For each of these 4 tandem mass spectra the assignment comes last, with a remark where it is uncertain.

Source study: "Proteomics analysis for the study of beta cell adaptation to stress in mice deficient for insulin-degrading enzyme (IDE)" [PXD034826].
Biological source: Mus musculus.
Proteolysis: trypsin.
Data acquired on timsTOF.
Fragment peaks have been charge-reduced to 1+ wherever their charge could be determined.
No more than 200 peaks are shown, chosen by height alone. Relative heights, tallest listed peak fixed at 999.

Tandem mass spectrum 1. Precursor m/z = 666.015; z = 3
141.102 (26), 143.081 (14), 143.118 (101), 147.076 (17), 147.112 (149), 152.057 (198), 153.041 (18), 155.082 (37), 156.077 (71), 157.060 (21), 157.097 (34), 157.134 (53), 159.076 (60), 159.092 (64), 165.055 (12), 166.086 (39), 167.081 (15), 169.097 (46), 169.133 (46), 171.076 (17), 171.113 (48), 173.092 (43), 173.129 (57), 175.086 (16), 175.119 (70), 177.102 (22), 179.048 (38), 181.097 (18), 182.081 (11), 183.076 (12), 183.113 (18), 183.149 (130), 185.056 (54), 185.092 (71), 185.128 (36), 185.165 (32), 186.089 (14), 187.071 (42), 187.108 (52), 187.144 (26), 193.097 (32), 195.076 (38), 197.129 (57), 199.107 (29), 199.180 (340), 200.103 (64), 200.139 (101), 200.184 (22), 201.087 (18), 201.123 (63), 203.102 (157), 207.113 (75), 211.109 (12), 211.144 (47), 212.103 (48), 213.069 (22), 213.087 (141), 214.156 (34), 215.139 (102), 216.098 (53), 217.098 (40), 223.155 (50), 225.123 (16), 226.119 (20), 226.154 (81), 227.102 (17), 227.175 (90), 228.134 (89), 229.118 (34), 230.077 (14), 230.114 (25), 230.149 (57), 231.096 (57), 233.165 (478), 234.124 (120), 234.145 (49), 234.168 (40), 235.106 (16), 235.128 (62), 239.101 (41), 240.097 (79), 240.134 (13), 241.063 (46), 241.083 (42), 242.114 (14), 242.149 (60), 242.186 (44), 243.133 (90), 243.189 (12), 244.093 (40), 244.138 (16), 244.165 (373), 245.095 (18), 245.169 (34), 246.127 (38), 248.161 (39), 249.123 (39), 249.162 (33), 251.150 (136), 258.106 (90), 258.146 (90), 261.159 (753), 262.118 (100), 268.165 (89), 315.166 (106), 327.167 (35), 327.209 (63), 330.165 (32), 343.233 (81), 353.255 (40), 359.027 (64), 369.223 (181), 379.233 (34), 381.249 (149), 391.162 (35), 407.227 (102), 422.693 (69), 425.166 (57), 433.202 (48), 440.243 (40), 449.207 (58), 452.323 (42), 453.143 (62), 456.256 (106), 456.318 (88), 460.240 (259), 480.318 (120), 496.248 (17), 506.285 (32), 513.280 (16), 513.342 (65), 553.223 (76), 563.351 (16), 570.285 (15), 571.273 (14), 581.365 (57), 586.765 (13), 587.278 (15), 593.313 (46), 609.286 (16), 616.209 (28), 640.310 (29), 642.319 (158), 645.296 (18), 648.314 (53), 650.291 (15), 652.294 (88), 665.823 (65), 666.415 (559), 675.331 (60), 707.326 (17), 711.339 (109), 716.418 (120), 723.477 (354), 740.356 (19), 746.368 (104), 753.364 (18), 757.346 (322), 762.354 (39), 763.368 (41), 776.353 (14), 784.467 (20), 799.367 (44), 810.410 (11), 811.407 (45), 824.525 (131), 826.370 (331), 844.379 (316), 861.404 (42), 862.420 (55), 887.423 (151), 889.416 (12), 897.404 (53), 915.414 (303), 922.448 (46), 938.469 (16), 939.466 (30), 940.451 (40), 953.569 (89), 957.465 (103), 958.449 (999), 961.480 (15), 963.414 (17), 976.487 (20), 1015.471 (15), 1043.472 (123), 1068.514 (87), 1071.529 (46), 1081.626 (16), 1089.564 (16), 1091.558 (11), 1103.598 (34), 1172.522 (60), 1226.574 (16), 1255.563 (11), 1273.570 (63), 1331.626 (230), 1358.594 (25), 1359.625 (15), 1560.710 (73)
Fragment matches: 147.11: y1, 244.17: y2, 343.23: y3, 456.32: y4, 513.34: y5, 723.48: y7, 824.53: y8, 953.57: y9, 1081.63: y10, 327.21: b2, 456.26: b3, 513.28: b4, 642.32: b5, 757.35: b6, 844.38: b7, 422.69: b7^2, 915.41: b8, 1043.47: b9, 1172.52: b10, 586.77: b10^2, 1273.57: b11, 226.15: y2-H2O, 496.25: b4-NH3, 826.37: b7-H2O, 897.40: b8-H2O, 449.21: b8-H2O^2, 1255.56: b11-H2O, 762.35: b14-NH3^2, 887.42: a8, 268.17: internal-PIG, 381.25: internal-PIGL, 480.32: internal-PIGLV, 245.17: y2+i
Putative IDs: {"[Carbamidomethyl]-RLEGEDSAQETPIGLVPK": 0.55, "RLE[Carbamidomethyl]GEDSAQETPIGLVPK": 0.05, "RLEGE[Carbamidomethyl]DSAQETPIGLVPK": 0.05}
Too few site-determining ions to place the modification firmly.

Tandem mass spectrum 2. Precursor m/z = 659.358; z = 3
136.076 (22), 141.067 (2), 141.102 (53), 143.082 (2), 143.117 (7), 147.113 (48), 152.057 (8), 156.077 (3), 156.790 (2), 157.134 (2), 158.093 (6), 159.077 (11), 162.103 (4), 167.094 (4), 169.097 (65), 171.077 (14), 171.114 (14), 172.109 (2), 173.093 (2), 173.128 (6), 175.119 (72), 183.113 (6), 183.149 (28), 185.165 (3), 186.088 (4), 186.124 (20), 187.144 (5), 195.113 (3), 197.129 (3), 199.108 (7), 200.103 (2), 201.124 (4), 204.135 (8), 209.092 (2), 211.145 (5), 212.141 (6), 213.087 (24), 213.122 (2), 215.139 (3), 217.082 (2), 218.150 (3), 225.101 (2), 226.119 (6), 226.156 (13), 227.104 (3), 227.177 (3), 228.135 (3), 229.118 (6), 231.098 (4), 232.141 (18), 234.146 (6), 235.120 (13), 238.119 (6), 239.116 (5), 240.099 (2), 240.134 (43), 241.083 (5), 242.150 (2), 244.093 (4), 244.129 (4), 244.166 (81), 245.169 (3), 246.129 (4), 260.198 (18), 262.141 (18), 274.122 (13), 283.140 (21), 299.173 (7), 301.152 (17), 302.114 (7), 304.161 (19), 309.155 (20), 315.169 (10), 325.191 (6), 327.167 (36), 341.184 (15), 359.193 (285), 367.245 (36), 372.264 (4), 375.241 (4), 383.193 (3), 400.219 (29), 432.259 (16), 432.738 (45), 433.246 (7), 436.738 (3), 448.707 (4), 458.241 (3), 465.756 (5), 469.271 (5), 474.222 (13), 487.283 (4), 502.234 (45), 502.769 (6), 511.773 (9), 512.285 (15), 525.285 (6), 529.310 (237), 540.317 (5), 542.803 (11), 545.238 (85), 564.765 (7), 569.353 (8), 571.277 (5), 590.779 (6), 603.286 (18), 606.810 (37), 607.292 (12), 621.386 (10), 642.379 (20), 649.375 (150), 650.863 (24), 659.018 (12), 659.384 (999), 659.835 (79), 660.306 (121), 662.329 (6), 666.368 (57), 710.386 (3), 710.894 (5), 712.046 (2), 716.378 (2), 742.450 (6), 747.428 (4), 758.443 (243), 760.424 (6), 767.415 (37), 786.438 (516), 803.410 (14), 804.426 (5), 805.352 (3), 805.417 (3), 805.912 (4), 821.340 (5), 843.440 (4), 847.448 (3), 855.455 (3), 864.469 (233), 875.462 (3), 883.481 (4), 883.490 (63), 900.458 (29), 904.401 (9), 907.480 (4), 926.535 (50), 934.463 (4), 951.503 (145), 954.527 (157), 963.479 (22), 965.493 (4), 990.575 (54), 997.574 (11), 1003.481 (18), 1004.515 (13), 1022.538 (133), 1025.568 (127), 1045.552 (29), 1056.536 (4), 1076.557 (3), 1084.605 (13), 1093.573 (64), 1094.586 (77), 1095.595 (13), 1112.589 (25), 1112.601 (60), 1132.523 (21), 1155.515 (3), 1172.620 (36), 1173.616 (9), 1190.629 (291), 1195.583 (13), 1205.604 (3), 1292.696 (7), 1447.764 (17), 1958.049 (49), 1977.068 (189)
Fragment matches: 175.12: y1, 432.26: y4, 529.31: y5, 666.37: y6, 767.42: y7, 864.47: y8, 432.74: y8^2, 951.50: y9, 1022.54: y10, 511.77: y10^2, 1093.57: y11, 1190.63: y12, 805.42: y16^2, 211.15: b2, 367.25: b3, 649.38: b6, 325.19: b6^2, 786.44: b7, 883.49: b8, 954.53: b9, 1025.57: b10, 1112.60: b11, 1447.76: b14, 158.09: y1-NH3, 512.29: y5-NH3, 847.45: y8-NH3, 502.77: y10-H2O^2, 1076.56: y11-NH3, 1172.62: y12-H2O, 433.25: b8-H2O^2, 1094.59: b11-H2O, 1292.70: b13-H2O, 183.15: a2, 621.39: a6, 758.44: a7, 926.54: a9, 997.57: a10, 1084.61: a11, 141.07: internal-AS-H2O, 141.10: internal-PA-CO, 143.08: internal-AA, 159.08: internal-AS, 169.10: internal-PA, 171.11: internal-PT-CO, 173.13: internal-TV-CO, 183.11: internal-TV-H2O, 186.09: internal-GQ, 199.11: internal-PT, 201.12: internal-TV, 235.12: internal-HP, 239.12: internal-TH, 240.13: internal-PAA, 283.14: internal-PGQ, 327.17: internal-PAAS, 805.91: y16^2+i, 1095.60: b11-H2O+i, 1173.62: y12-H2O+i
Putative IDs: {"PIRPGQHPAASPTHPGTVR": 0.99}
Molecular formula: C86H138N30O24; Bonds covered: 13 of 18; Protein's organism: Mus musculus; Order not shown by the fragments: P1-I2, P4-Q6, G16-V18

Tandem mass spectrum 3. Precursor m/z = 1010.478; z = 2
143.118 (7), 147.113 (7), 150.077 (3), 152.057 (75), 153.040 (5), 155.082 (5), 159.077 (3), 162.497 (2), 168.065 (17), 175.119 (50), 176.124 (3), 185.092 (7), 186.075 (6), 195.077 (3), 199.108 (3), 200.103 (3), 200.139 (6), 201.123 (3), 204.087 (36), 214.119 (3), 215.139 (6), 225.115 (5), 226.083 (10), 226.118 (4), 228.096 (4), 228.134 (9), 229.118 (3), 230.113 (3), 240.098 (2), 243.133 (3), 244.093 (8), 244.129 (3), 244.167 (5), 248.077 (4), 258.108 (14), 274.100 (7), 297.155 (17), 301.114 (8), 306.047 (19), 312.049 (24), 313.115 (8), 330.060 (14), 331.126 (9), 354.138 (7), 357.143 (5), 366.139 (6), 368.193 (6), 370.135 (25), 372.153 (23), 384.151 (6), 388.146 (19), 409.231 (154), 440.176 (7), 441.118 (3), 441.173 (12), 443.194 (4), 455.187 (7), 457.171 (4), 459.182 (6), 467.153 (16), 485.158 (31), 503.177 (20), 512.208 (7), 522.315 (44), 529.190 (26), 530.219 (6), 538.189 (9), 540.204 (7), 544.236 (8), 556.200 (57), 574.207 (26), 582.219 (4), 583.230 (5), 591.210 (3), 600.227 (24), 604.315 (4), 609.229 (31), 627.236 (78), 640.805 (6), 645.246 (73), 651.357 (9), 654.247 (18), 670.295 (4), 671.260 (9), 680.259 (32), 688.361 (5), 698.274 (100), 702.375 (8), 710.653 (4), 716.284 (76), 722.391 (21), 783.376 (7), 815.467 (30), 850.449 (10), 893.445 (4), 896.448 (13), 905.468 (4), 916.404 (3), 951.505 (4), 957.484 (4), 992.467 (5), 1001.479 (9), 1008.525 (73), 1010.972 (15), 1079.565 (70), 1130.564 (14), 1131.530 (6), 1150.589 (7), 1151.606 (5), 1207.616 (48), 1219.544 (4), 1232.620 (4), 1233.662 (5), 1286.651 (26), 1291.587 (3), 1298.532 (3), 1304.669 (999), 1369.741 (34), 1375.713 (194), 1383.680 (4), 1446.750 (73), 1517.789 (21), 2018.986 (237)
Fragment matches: 175.12: y1, 409.23: y3, 522.32: y4, 651.36: y5, 722.39: y6, 850.45: y7, 951.51: y8, 1008.53: y9, 1079.57: y10, 1150.59: y11, 1207.62: y12, 604.32: y12^2, 1304.67: y13, 1375.71: y14, 688.36: y14^2, 1446.75: y15, 1517.79: y16, 274.10: b3, 331.13: b4, 388.15: b5, 503.18: b6, 574.21: b7, 645.25: b8, 716.28: b9, 1286.65: y13-H2O, 313.12: b4-H2O, 370.14: b5-H2O, 485.16: b6-H2O, 556.20: b7-H2O, 627.24: b8-H2O, 698.27: b9-H2O, 1001.48: precursor-H2O^2, 155.08: internal-PG, 159.08: internal-GT, 200.10: internal-QA, 214.12: internal-AAA, 215.14: internal-EL-CO, 226.12: internal-APG, 230.11: internal-TQ, 243.13: internal-EL, 244.09: internal-GDA, 258.11: internal-DAA, 297.16: internal-AAPG, 301.11: internal-GGDA, 176.12: y1+i
Putative IDs: {"DGTGGDAAAPGAAGTQAELPHR": 0.99}
Molecular formula: C82H130N28O32; Bonds covered: 18 of 21; Protein's organism: Mus musculus; Order not shown by the fragments: D1-T3, P20-H21

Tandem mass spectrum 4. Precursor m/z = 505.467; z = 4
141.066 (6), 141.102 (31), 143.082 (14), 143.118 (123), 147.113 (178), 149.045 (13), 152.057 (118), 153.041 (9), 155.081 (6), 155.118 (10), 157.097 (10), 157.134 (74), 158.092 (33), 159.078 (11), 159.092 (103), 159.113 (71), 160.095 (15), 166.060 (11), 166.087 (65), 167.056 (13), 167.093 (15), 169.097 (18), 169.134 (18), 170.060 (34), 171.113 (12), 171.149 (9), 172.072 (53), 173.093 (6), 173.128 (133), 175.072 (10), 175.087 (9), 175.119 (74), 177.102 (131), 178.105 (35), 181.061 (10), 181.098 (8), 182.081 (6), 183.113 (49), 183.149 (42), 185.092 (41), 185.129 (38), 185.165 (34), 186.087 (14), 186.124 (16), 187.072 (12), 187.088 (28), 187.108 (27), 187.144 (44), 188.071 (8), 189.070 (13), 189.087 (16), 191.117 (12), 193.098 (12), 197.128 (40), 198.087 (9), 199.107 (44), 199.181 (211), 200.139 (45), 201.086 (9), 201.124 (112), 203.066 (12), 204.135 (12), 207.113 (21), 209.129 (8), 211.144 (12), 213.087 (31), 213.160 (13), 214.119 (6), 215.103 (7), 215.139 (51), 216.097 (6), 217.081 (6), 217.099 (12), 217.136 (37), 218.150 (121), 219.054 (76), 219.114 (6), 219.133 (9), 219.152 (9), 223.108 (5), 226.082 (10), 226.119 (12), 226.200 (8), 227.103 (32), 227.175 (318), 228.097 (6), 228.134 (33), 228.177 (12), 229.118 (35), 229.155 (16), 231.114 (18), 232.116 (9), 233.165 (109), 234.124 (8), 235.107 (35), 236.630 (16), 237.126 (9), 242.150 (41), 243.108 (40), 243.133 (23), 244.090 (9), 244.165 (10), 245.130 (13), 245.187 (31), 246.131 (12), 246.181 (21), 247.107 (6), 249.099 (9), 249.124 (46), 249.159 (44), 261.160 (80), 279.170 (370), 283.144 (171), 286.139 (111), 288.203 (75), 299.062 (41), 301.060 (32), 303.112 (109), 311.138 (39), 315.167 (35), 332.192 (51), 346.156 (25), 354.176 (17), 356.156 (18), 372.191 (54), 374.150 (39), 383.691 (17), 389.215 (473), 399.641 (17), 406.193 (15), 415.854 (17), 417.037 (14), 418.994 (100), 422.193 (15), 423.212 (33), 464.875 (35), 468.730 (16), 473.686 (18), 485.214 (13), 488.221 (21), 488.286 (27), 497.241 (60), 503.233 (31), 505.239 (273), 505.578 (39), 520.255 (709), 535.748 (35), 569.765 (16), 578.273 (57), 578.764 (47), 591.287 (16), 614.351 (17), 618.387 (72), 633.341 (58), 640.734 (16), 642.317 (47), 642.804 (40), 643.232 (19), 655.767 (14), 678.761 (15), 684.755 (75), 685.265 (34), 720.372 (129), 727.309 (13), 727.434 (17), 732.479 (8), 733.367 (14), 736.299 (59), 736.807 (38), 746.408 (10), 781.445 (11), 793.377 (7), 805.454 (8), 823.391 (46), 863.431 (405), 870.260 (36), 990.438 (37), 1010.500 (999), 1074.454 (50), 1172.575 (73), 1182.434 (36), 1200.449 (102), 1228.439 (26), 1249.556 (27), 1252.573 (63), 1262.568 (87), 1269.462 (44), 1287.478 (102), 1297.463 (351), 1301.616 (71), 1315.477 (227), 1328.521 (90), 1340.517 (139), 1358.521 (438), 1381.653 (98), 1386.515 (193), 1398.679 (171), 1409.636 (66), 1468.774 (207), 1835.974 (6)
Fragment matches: 147.11: y1, 218.15: y2, 332.19: y3, 389.22: y4, 520.26: y5, 633.34: y6, 311.14: b2, 870.26: b7, 1228.44: b11, 1315.48: b12, 1386.52: b13, 200.14: y2-H2O, 201.12: y2-NH3, 315.17: y3-NH3, 372.19: y4-NH3, 503.23: y5-NH3, 423.21: y9-NH3^2, 1297.46: b12-H2O, 283.14: a2, 1200.45: a11, 1287.48: a12, 1358.52: a13, 243.11: internal-GNA, 286.14: internal-GDL, 303.11: internal-MGN, 374.15: internal-MGNA
Putative IDs: {"YFDSFGDLSSASAIMGNAK + a calcium ion in place of two protons (+37.947 Da) (site open)": 0.90}